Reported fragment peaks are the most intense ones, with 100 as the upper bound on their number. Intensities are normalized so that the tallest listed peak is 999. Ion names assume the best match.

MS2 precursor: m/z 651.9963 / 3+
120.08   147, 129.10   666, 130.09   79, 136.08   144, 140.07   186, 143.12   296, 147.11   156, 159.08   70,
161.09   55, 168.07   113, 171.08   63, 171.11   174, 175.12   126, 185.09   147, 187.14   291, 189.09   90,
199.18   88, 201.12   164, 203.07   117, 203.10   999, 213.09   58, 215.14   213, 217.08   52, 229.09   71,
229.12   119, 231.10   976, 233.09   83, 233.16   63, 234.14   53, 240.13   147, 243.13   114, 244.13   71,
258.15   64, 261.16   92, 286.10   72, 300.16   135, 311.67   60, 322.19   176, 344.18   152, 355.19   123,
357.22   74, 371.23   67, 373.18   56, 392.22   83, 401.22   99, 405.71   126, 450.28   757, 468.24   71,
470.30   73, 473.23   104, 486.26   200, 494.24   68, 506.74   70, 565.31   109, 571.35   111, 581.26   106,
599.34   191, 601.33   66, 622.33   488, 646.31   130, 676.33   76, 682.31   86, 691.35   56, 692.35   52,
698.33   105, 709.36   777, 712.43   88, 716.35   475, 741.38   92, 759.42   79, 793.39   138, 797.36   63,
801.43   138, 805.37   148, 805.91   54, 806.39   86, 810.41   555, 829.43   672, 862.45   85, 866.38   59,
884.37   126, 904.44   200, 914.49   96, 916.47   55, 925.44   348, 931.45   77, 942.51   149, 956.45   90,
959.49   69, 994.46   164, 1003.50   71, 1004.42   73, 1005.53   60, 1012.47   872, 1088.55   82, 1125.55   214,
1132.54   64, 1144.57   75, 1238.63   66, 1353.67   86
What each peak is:
147.11: y1 +K
450.28: y3 +FR
565.31: y4 +D
622.33: y5 +G
311.67: y5(2+)
709.36: y6 +S
355.19: y6(2+)
810.41: y7 +T
405.71: y7(2+)
925.44: y8 +D
1012.47: y9 +S
506.74: y9(2+)
1125.55: y10 +I
1238.63: y11 +I
1353.67: y12 +D
741.38: y13(2+) +K
805.91: y14(2+) +E
862.45: y15(2+) +L
231.10: b2 +TE
344.18: b3 +L
473.23: b4 +E
601.33: b5 +K
716.35: b6 +D
829.43: b7 +I
942.51: b8 +I
1144.57: b10 +SD
904.44: b16(2+)
129.10: y1-H2O
130.09: y1-NH3
691.35: y6-H2O
793.39: y7-NH3
994.46: y9-H2O
213.09: b2-H2O
698.33: b6-H2O
203.10: a2
801.43: a7
161.09: internal-TS-CO
171.08: internal-TS-H2O
189.09: internal-TS
201.12: internal-IS
203.07: internal-SD
215.14: internal-EL-CO
217.08: internal-DT
229.12: internal-DI
240.13: internal-EK-H2O
243.13: internal-EL
244.13: internal-KD
258.15: internal-EK
357.22: internal-KDI
371.23: internal-LEK
470.30: internal-KDII
486.26: internal-LEKD
120.08: Imm-F
Top hit: TELEKDIISDTSGDFRK, 99%
PTMs: none | Error: -1.0 ppm | Explained intensity: 71% | Bonds covered: 14 of 16 | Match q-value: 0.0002 | Neutral mass: 1952.967 Da

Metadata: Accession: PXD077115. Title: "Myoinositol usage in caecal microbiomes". The sample was sourced from Gallus gallus. Recorded for this sample: material: enrichment culture cell pellet from caecal digesta; treatment: 13C-labelled myo-inositol, 1 mM; dose: 1 mM; time: 8 hour incubation; medium: anaerobic minimal medium, 39 °C. The peptides come from proteins digested with trypsin. Fragment spectra were generated by HCD and measured on Q Exactive HF.